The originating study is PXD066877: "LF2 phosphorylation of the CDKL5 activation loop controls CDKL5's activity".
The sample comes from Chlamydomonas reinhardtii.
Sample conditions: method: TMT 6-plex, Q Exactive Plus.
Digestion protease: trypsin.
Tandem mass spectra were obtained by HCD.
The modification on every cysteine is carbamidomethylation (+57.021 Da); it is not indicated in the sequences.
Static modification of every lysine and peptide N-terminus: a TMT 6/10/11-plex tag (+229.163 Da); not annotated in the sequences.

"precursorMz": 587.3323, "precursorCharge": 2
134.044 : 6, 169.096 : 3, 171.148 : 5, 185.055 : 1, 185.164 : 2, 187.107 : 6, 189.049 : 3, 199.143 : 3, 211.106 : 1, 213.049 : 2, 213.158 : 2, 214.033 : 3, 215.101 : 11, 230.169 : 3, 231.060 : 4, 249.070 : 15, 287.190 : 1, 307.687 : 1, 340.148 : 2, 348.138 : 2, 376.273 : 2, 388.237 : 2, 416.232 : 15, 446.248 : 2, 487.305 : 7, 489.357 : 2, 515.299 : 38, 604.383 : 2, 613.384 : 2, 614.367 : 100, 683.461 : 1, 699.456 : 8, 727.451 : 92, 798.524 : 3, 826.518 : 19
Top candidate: GEVVLVVDD, probability 99%
PTMs: only the fixed ones
Calculated mass: 1172.6492 Da
Precursor error: +0.8 ppm
Intensity explained: 93%
Bond coverage: 8 of 8
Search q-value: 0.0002
Observed mass: 1172.650 Da
Residues whose order the peaks leave open: none
Ions assigned:
134.044 : 6 [y1], 169.096 : 3 [unassigned], 171.148 : 5 [int(VV-CO)], 185.055 : 1 [unassigned], 185.164 : 2 [int(VL-CO)], 187.107 : 6 [int(VD-CO)], 189.049 : 3 [unassigned], 199.143 : 3 [int(VV)], 211.106 : 1 [unassigned], 213.049 : 2 [unassigned], 213.158 : 2 [int(VL)], 214.033 : 3 [unassigned], 215.101 : 11 [int(VD)], 230.169 : 3 [tag ion], 231.060 : 4 [y2-H2O], 249.070 : 15 [y2], 287.190 : 1 [b1], 307.687 : 1 [unassigned], 340.148 : 2 [unassigned], 348.138 : 2 [y3], 376.273 : 2 [unassigned], 388.237 : 2 [a2], 416.232 : 15 [b2], 446.248 : 2 [unassigned], 487.305 : 7 [a3], 489.357 : 2 [unassigned], 515.299 : 38 [b3], 604.383 : 2 [unassigned], 613.384 : 2 [unassigned], 614.367 : 100 [b4], 683.461 : 1 [unassigned], 699.456 : 8 [a5], 727.451 : 92 [b5], 798.524 : 3 [a6], 826.518 : 19 [b6]